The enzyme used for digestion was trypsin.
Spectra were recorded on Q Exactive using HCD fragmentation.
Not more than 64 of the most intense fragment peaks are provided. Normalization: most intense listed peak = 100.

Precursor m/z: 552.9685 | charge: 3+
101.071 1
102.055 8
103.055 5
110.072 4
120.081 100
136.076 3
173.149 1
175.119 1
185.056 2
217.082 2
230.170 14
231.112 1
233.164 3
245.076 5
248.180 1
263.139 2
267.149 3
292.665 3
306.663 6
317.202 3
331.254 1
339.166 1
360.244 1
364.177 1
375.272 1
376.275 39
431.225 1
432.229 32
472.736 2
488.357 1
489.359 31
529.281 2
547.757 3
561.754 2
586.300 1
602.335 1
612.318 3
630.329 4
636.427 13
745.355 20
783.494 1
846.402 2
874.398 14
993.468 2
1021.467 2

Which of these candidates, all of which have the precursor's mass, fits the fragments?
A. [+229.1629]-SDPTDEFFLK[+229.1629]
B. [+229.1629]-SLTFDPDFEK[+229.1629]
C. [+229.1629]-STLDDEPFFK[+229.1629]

[+229.1629]-SDPTDEFFLK[+229.1629], listed as A.

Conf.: almost certain
Peak labels:
376.275,y1
489.359,y2
636.427,y3
783.494,y4
317.202,b1
432.229,b2
529.281,b3
630.329,b4
745.355,b5
874.398,b6
1021.467,b7
612.318,b4-H2O
602.335,a4
846.402,a6
993.468,a7
217.082,TD internal
245.076,DE internal
102.055,immonium E
120.081,immonium F
230.170,tag ion